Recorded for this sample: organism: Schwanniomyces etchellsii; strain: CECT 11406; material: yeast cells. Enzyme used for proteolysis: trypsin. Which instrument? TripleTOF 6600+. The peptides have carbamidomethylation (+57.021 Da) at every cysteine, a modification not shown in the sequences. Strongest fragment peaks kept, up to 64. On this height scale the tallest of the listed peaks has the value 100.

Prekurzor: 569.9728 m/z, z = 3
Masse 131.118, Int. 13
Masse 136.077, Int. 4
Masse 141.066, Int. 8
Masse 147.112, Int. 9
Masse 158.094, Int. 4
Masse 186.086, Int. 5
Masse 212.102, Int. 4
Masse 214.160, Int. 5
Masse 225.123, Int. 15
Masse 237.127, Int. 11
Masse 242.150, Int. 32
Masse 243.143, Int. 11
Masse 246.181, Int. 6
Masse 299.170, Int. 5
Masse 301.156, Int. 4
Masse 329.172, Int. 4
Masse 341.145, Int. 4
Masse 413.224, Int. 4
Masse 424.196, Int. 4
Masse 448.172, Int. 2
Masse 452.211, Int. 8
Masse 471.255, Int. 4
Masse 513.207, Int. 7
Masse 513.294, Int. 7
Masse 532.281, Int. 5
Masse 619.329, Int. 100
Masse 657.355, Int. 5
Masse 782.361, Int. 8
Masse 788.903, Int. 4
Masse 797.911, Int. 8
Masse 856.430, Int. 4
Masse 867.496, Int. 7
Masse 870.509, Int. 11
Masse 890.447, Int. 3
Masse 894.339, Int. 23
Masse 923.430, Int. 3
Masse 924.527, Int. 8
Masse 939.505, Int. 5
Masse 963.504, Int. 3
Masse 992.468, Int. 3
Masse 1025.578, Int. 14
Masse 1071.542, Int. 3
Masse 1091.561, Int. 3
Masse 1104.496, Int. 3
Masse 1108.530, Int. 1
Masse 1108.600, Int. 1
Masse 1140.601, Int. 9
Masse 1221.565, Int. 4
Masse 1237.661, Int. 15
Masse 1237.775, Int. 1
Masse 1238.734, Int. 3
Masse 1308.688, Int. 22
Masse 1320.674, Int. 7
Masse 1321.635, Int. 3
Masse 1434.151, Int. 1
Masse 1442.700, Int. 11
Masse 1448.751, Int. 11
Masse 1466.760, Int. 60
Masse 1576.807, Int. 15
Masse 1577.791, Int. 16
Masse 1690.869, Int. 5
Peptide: IQGTAPDTGSGHLNIVK
Probability: 99%
Calculated mass: 1706.8951 Da; Error: +0.8 ppm; Bond coverage: 11 of 16; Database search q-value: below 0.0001; Stretches of unproven order: S10-I15
Matched peaks: {"147.112": "y1", "158.094": "int(QG-CO)", "186.086": "int(QG)", "225.123": "b2-NH3", "242.150": "b2", "246.181": "y2", "299.170": "b3", "471.255": "b5", "513.294": "y10²⁺", "532.281": "y16³⁺", "619.329": "y12²⁺", "788.903": "y16-H2O²⁺", "797.911": "y16²⁺", "867.496": "y8", "924.527": "y9", "1025.578": "y10", "1104.496": "b12-H2O", "1140.601": "y11", "1237.661": "y12", "1308.688": "y13", "1448.751": "y15-H2O", "1466.760": "y15", "1576.807": "y16-H2O", "1577.791": "y16-NH3"}